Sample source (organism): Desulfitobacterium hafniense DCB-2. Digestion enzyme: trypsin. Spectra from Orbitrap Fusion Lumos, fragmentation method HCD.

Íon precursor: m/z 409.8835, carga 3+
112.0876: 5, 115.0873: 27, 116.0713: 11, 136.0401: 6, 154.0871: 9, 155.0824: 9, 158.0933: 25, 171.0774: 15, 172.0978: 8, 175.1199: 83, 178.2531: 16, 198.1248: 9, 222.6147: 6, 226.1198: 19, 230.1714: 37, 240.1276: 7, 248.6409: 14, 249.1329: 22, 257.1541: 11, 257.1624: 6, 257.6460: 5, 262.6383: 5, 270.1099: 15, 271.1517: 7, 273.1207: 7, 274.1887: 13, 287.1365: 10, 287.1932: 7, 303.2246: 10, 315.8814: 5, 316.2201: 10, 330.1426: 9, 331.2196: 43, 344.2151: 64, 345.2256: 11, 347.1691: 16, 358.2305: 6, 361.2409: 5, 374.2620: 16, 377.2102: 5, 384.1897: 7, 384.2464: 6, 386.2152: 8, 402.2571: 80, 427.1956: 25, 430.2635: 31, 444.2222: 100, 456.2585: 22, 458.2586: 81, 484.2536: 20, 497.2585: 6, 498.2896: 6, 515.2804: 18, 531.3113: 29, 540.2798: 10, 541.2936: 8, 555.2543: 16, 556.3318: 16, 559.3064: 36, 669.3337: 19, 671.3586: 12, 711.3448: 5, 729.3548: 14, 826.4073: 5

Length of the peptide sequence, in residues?
9 residues in total.

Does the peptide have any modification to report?
Yes, as follows: a TMT 6/10/11-plex tag on the N-terminus.

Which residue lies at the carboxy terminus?
Arginine (R)

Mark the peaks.
175.1199 [y1+ +R] | 347.1691 [y3+ +GD] | 444.2222 [y4+ +P] | 222.6147 [y4++] | 669.3337 [y6+ +PQ] | 344.2151 [b1+ +(+229.16)-N] | 458.2586 [b2+ +N] | 559.3064 [b3+ +T] | 158.0933 [y1-NH3+] | 273.1207 [y2-NH3+] | 330.1426 [y3-NH3+] | 427.1956 [y4-NH3+] | 555.2543 [y5-NH3+] | 541.2936 [b3-H2O+] | 316.2201 [a1+] | 430.2635 [a2+] | 531.3113 [a3+] | 155.0824 [PG internal] | 198.1248 [PQ-CO internal] | 226.1198 [PQ internal] | 270.1099 [PGD internal] | 112.0876 [immonium R-NH3] | 230.1714 [whole tag]

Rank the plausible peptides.
1) (+229.16)-NNTPQPGDR | 99%